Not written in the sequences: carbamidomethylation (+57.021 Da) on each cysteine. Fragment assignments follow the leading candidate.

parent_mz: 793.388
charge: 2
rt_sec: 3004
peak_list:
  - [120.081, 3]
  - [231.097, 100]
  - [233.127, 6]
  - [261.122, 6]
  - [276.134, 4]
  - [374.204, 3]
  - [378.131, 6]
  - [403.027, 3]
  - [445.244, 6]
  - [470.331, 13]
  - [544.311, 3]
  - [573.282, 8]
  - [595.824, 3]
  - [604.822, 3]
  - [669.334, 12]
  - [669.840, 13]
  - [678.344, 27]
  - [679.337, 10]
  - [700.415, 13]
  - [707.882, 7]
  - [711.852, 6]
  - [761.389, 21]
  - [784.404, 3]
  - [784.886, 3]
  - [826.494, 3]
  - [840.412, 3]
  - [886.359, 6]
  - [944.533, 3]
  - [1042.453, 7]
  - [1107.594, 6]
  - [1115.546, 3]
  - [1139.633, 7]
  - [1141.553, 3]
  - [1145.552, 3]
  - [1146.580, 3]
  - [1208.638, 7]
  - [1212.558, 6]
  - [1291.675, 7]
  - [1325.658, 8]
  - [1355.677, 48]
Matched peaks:
  120.081 imm(F)
  231.097 y2
  233.127 a2
  261.122 b2
  374.204 b3
  378.131 y3
  445.244 b4
  544.311 b5
  595.824 b10-H2O^2+
  604.822 b10^2+
  669.334 b11-H2O^2+
  669.840 b11-NH3^2+
  678.344 b11^2+
  700.415 b6
  711.852 y12^2+
  761.389 p-CH4SO^2+
  784.886 p-NH3^2+
  886.359 y7
  944.533 b8
  1042.453 y8
  1107.594 b9
  1208.638 b10
  1212.558 y10
  1291.675 b11-CH4SO
  1325.658 y11
  1355.677 b11
Candidate sequences: {"YPLAVRPFYTM(ox)PD": 0.99}
Calculated monoisotopic mass: 1584.7647 Da
Bonds covered: 10 of 12
From protein: Aspartate--tRNA ligase, cytoplasmic (DARS1, P14868)
Location: 394-406
Precursor neutral mass: 1584.761 Da
Order not fixed by the main ion series: P7-F8, P12-D13

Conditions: The origin of the sample is Homo sapiens. Peptides were fragmented with HCD.